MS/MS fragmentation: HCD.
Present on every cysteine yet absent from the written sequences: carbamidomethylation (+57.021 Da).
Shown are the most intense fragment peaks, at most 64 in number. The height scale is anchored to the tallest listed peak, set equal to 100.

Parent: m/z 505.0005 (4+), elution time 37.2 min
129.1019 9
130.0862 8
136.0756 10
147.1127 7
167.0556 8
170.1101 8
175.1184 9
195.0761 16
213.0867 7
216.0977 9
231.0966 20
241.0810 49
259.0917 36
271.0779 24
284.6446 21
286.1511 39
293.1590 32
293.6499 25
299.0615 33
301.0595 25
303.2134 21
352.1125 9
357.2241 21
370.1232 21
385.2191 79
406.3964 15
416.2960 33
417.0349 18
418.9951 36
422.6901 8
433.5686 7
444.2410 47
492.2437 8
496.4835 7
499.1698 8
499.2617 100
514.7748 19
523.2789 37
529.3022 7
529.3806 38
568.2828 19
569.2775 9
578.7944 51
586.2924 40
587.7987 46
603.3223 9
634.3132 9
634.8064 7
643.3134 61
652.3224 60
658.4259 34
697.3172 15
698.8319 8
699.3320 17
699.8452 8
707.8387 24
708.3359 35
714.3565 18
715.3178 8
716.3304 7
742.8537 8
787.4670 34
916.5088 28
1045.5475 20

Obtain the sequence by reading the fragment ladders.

A neutral mass of 2015.973 Da follows from the precursor at m/z 505.0005 with charge 4+.

y ladder as read from the C-terminus, with water plus a proton (19.018) as the base:
y1 147.1127: +128.0949 = K
y2 303.2134: +156.1007 = R
y3 416.2960: +113.0826 = L/I
y4 529.3806: +113.0846 = L/I
y5 658.4259: +129.0453 = E
y6 787.4670: +129.0411 = E
y7 916.5088: +129.0418 = E
y8 1045.5475: +129.0387 = E
What remains between the final y ion and the whole peptide (MH+)? 971.43 = a gap that this step does not resolve

b ions in order from the N-terminus, measured from a proton (1.007):
b2 286.1511: +285.1438 = a gap that fits E + R, or V + W (order open)
b3 385.2191: +99.0680 = V
b4 499.2617: +114.0426 = N
b5 586.2924: +87.0307 = S
b6 714.3565: +128.0641 = Q

The complement of y 1045.5475 lies 258.08 from b 714.3565: a mass that would fit E + E

Partial sequence: <285.1438>VNSQ<258.08>EEEELLRK. L stands for leucine or isoleucine, which have the same mass.

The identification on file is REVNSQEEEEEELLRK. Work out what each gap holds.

285.1438: RE, 285.144 by calculation
258.08: EE, 258.085 by calculation
Calculated mass 2015.976 Da; observed 2015.973 Da.

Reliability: 99%
Marked peaks: y1 +K (147.1127), y2 +R (303.2134), y3 +L (416.2960), y4 +L (529.3806), y5 +E (658.4259), y6 +E (787.4670), y7 +E (916.5088), y8 +E (1045.5475), y8^2+ (523.2789), y9^2+ +E (587.7987), y10^2+ +E (652.3224), b2 +RE (286.1511), b3 +V (385.2191), b4 +N (499.2617), b5 +S (586.2924), b5^2+ (293.6499), b6 +Q (714.3565), y1-H2O (129.1019), y1-NH3 (130.0862), y9-H2O^2+ (578.7944), y10-H2O^2+ (643.3134), y11-NH3^2+ (707.8387), b5-H2O (568.2828), b5-H2O^2+ (284.6446), a3 (357.2241), int(SQ) (216.0977), int(EE-CO) (231.0966), int(EE-H2O) (241.0810), int(EE) (259.0917), y11-NH3^2+ isotope (708.3359)